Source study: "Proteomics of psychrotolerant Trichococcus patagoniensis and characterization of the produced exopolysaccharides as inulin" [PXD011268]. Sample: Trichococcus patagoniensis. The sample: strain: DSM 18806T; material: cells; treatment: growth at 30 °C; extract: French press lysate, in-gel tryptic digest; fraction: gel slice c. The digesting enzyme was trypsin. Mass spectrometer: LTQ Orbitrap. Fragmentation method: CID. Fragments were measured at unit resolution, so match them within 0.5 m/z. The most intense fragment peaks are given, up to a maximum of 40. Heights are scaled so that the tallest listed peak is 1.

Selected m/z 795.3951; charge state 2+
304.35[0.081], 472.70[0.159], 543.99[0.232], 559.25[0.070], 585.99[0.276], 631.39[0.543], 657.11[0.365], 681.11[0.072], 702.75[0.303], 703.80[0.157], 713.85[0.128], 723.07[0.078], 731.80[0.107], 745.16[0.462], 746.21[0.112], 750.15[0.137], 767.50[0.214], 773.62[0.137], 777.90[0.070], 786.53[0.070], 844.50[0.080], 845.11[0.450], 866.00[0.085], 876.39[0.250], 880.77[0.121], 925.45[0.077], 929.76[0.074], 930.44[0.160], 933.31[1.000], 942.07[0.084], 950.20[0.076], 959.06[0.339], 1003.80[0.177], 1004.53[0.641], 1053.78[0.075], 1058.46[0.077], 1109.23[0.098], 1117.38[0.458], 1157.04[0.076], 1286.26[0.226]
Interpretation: IDMIIAGMNPTEER
Estimated confidence: 0.99
Modified residues: none
Formula: C66H112N18O23S2
Calculated monoisotopic mass: 1588.7589 Da
Precursor error: +10.5 ppm
Share of listed intensity explained: 63%
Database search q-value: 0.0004
Taxon: Trichococcus patagoniensis
Observed mass: 1588.776 Da
Interpreted peaks: y(5) at 631.39; y(6) +N at 745.16; y(7) +M at 876.39; y(8) +G at 933.31; y(9) +A at 1004.53; y(10) +I at 1117.38; y(10)^2 at 559.25; y(12)^2 +MI at 681.11; b(5) at 585.99; b(6) +A at 657.11; b(8) +GM at 845.11; b(9) +N at 959.06; b(12) +PTE at 1286.26; y(6) M+1 at 746.21